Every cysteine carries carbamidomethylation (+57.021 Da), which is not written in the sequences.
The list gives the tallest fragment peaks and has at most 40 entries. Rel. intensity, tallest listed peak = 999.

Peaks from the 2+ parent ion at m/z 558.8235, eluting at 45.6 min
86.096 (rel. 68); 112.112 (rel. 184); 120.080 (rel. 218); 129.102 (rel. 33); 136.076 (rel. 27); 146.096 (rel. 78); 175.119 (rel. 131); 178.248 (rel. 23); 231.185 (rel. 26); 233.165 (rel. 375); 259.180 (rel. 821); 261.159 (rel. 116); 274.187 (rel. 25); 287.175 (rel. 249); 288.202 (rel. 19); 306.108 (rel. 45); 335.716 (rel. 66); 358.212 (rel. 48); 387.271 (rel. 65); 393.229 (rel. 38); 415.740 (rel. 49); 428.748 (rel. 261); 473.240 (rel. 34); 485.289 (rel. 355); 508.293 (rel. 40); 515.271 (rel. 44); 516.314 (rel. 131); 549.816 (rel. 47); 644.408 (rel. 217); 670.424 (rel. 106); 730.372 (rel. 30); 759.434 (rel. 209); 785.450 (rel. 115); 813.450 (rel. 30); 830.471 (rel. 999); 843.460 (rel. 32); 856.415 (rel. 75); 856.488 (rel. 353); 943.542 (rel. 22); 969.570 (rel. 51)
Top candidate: unassigned

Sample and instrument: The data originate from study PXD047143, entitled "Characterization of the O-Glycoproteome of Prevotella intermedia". Material from Prevotella intermedia ATCC 25611 = DSM 20706 was analysed. Experimental condition: strain: ATCC 25611. The digest was prepared with trypsin. Acquisition was done on Orbitrap Fusion Lumos.